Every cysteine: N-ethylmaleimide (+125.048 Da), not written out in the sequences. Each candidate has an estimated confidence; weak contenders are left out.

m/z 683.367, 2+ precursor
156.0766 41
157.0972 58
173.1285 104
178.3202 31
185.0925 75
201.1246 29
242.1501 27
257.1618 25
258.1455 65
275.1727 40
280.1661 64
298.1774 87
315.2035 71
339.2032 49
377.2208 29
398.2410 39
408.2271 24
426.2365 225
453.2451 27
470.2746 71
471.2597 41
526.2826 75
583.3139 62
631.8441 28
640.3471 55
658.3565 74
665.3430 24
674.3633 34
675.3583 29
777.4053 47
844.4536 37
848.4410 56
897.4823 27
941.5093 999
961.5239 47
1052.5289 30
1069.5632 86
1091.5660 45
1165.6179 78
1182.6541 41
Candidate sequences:
1. SIGFIAHHLDQK (0.99)
Modified residues: none | Elemental formula: C62H96N18O17 | Theoretical neutral mass: 1364.7201 Da | Intensity explained: 22% | Cleavages seen: 7 of 11
Matched peaks: y2+ at 275.17 | y5+ at 640.35 | y6+ at 777.41 | y7+ at 848.44 | y8+ at 961.52 | y10+ at 1165.62 | y10++ at 583.31 | b2+ at 201.12 | b3+ at 258.15 | b10+ at 1091.57 | y2-H2O+ at 257.16 | a2+ at 173.13 | parent-H2O++ at 674.36

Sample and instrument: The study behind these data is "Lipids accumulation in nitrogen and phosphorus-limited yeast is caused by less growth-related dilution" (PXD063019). The study's record names Yarrowia lipolytica and Rhodotorula toruloides. Sample conditions: strain: IFO0880; material: cells; method: label-free data-dependent acquisition, Orbitrap Fusion Lumos. Digestion was done with trypsin. Peptides were fragmented with HCD.